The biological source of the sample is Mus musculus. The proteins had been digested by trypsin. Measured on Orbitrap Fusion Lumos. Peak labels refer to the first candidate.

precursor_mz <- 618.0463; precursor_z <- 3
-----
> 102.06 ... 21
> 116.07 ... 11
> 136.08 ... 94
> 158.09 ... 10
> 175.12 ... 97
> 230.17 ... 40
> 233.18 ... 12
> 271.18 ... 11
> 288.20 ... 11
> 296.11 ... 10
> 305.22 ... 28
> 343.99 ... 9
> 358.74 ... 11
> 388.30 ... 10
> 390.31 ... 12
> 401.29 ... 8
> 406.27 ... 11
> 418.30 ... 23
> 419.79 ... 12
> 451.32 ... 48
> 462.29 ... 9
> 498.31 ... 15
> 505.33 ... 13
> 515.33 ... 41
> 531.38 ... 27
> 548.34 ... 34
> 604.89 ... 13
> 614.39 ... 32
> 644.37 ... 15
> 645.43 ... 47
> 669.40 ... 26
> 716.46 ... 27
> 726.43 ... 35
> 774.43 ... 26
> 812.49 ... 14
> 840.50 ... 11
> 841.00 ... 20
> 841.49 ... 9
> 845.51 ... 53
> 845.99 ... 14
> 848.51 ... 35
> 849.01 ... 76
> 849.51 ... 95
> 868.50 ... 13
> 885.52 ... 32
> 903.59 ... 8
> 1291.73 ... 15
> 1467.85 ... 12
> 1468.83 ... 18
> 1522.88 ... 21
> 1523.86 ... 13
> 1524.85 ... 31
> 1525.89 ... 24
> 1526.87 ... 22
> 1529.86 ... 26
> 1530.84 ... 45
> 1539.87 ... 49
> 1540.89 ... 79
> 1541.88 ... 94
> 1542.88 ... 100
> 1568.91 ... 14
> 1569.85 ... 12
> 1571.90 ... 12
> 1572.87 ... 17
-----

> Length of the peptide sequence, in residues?
Its length is 10 residues.

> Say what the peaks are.
175.12: y1, 288.20: y2, 401.29: y3, 515.33: y4, 644.37: y5, 885.52: y7, 406.27: b1, 419.79: b2²⁺, 548.34: b4²⁺, 669.40: b6²⁺, 726.43: b7²⁺, 158.09: y1-NH3, 271.18: y2-NH3, 498.31: y4-NH3, 102.06: imm(E), 305.22: intact tag

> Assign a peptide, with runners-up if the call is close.
(tmtpro)-TK(tmtpro)EQIENLLR
Conf.: confident

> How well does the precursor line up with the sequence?
Theory gives m/z 618.0431; the error is then +5.2 ppm.

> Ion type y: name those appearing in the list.
y1, y2, y3, y4, y5 and y7.

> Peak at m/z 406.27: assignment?
Assignment for m/z 406.27: b1, i.e. the first residue (T), charge 1+.

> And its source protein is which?
Glucose 1,6-bisphosphate synthase (Pgm2l1, Q8CAA7), residues 41 to 50.